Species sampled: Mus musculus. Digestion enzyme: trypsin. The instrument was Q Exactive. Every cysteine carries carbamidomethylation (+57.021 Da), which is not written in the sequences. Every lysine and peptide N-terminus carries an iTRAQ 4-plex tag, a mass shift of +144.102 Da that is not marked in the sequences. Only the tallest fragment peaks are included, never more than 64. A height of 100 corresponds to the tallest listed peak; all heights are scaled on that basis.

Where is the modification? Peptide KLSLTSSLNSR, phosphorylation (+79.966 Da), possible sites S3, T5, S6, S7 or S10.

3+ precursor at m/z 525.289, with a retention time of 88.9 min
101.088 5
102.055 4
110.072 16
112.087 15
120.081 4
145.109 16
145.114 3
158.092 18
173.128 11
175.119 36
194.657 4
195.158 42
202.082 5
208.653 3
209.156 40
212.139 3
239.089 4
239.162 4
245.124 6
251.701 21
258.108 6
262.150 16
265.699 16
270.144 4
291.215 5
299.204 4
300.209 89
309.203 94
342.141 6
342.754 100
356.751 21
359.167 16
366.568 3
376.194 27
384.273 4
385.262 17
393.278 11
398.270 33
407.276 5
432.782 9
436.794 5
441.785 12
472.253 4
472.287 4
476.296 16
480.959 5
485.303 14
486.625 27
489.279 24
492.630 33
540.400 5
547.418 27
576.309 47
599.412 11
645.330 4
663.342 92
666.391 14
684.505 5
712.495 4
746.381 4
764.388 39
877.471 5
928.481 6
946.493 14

y7+ at 764.388 and y8+ at 877.471 will fit S3 but will not fit T5. On the basis of y6+ at 663.342, y7+ at 764.388 and y8+ at 877.471, the site that fits is S3, not S6. Ion evidence (y5+ at 576.309, y6+ at 663.342 and y7+ at 764.388) fits S3, not S7. So it is S3: KLS[+79.9663]LTSSLNSR.

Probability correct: 0.99
Fragment ions: 112.087 = immonium R-NH3, 145.109 = tag ion, 158.092 = y1-NH3+, 175.119 = y1+, 202.082 = internal NS, 209.156 = b1++, 245.124 = y2-NH3+, 262.150 = y2+, 265.699 = b2++, 300.209 = b3-H3PO4++, 356.751 = b4-H3PO4++, 359.167 = y3-NH3+, 376.194 = y3+, 407.276 = b5-H3PO4++, 472.253 = y4-NH3+, 489.279 = y4+, 492.630 = p-H3PO4+++, 576.309 = y5+, 599.412 = b3-H3PO4+, 645.330 = y6-H2O+, 663.342 = y6+, 712.495 = b4-H3PO4+, 746.381 = y7-H2O+, 764.388 = y7+, 877.471 = y8+, 946.493 = y9-H3PO4+